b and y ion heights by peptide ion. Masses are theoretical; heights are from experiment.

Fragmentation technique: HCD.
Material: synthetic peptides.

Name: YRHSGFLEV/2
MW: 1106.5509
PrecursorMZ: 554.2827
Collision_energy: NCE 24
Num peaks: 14
118.09 3 y1
247.13 7 y2
320.17 3 b2
360.21 3 y3
374.68 8 b6^2
431.22 23 b7^2
457.23 2 b3
495.74 100 b8^2
544.26 3 b4
601.28 2 b5
748.35 17 b6
788.39 3 y7
861.44 27 b7
990.48 9 b8

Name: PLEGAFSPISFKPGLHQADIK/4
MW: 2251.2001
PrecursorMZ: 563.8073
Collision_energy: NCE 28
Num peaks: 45
147.11 20 y1
211.14 44 b2
260.20 100 y2
340.19 22 b3
356.19 4 y6^2
375.22 2 y3
397.21 5 b4
441.25 1 y8^2
446.26 5 y4
447.58 6 y12^3
468.25 24 b5
485.28 1 y13^3
489.77 14 y9^2
517.63 57 y14^3
546.64 15 y15^3
553.82 12 y10^2
560.30 2 b16^3
574.32 9 y5
595.66 2 y16^3
602.99 2 b17^3
615.31 25 b6
626.67 1 b18^3
627.35 10 y11^2
637.84 2 b12^2
638.35 4 y18^3
665.01 39 b19^3
670.87 87 y12^2
681.36 4 y19^3
702.35 32 b7
711.38 5 y6
719.06 2 y20^3
727.41 26 y13^2
775.94 76 y14^2
799.40 3 b8
819.45 20 y15^2
839.95 2 b16^2
881.48 2 y8
892.99 11 y16^2
912.48 3 b9
928.51 2 y17^2
957.02 7 y18^2
978.54 35 y9
1021.54 2 y19^2
1106.63 3 y10
1340.73 2 y12

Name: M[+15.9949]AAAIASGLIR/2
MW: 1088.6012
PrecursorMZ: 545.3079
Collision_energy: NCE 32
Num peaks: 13
175.12 8 y1
219.08 72 b2
288.20 3 y2
290.12 53 b3
361.15 32 b4
458.31 9 y4
474.24 4 b5
545.34 31 y5
616.38 91 y6
729.46 69 y7
800.50 100 y8
871.54 83 y9
942.57 17 y10

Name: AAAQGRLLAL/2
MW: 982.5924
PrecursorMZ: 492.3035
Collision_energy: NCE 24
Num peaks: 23
132.10 34 y1
143.08 40 b2
203.14 71 y2
214.12 21 b3
278.15 1 b6^2
316.22 4 y3
334.70 10 b7^2
342.18 12 b4
385.75 15 y7^2
391.24 47 b8^2
421.27 61 y8^2
426.76 49 b9^2
429.31 2 y4
456.78 7 y9^2
555.30 8 b6
585.41 4 y5
642.43 71 y6
668.38 24 b7
770.49 52 y7
781.47 100 b8
841.53 60 y8
852.51 47 b9
912.56 4 y9

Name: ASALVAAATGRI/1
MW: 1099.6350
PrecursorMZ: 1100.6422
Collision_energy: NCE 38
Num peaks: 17
159.08 8 b2
230.11 51 b3
288.20 8 y2
343.20 100 b4
345.22 10 y3
442.27 43 b5
446.27 8 y4
513.30 31 b6
517.31 8 y5
584.34 18 b7
588.35 6 y6
655.38 6 b8
659.38 6 y7
758.45 6 y8
871.54 2 y9
942.57 2 y10
969.55 22 b11

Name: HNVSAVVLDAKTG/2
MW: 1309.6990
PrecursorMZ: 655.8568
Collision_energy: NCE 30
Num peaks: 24
177.09 9 y2
252.11 100 b2
305.18 34 y3
351.18 45 b3
354.20 14 b7^2
376.22 39 y4
410.74 19 b8^2
468.25 12 b9^2
491.25 28 y5
509.25 23 b5
587.33 17 y12^2
604.33 22 y6
608.32 68 b6
618.34 39 b12^2
703.40 16 y7
707.38 69 b7
802.47 10 y8
820.47 29 b8
935.49 72 b9
960.54 23 y10
1006.53 76 b10
1059.60 31 y11
1134.63 9 b11
1173.65 21 y12

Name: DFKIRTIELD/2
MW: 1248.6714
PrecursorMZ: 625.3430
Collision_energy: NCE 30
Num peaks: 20
134.04 37 y1
247.13 71 y2
263.10 18 b2
376.17 11 y3
381.22 5 b6^2
391.20 8 b3
437.76 13 b7^2
494.30 76 y8^2
502.28 100 b8^2
504.28 16 b4
558.82 76 b9^2
567.83 79 y9^2
660.38 8 b5
746.40 47 y6
761.43 8 b6
859.49 95 y7
874.51 32 b7
987.58 50 y8
1003.56 89 b8
1116.64 8 b9

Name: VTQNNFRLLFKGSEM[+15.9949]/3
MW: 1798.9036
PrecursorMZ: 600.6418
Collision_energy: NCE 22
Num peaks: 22
166.05 8 y1
201.12 30 b2
329.18 1 b3
430.72 4 b7^2
439.15 2 y4
443.22 1 b4
487.26 6 b8^2
543.81 7 b9^2
548.79 4 y9^2
557.27 1 b5
567.24 2 y5
617.34 1 b10^2
622.33 6 y10^2
679.35 6 y11^2
714.31 12 y6
736.37 35 y12^2
800.40 100 y13^2
817.94 6 b14^2
827.40 3 y7
850.92 54 y14^2
940.48 2 y8
973.52 1 b8